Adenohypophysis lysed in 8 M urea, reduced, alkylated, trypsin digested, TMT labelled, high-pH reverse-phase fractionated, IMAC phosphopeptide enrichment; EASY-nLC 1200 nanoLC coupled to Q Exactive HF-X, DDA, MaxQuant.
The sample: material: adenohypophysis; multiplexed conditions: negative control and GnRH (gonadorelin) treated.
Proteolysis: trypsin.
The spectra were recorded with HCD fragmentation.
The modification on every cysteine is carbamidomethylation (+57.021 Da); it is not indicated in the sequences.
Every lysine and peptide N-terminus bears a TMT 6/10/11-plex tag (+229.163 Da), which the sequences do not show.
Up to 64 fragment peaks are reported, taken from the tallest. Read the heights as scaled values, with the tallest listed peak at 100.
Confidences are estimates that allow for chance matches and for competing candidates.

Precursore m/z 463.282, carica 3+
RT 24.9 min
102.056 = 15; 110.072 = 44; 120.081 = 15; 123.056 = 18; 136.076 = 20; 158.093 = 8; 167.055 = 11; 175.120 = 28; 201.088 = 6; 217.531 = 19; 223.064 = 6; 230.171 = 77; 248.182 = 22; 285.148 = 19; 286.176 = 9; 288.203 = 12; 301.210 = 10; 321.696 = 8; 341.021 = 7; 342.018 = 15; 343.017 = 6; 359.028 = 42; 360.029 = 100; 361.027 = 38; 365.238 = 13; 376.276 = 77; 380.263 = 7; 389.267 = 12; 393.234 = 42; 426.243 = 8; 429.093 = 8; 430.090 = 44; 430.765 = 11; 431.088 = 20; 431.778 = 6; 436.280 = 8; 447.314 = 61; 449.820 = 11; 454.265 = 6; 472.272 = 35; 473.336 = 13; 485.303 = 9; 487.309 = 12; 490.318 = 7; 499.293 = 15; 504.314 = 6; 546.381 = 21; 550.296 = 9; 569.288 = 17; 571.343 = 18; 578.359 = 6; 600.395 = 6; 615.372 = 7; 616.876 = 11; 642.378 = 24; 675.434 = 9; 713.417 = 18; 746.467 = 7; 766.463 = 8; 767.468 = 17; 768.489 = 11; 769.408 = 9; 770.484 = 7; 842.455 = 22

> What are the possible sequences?
NQVAAEVAK, probability 0.99

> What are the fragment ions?
102.06 is imm(E), 230.17 is tag ion, 376.28 is y1, 447.31 is y2, 454.27 is b2-H2O, 472.27 is b2, 546.38 is y3, 571.34 is b3, 642.38 is b4, 675.43 is y4, 713.42 is b5, 746.47 is y5, 842.46 is b6

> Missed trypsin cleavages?
No.

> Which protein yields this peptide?
Methionine--tRNA ligase, cytoplasmic (Mars1, D3Z941), residues 869 to 877.

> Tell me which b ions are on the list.
b2, b3, b4, b5 and b6.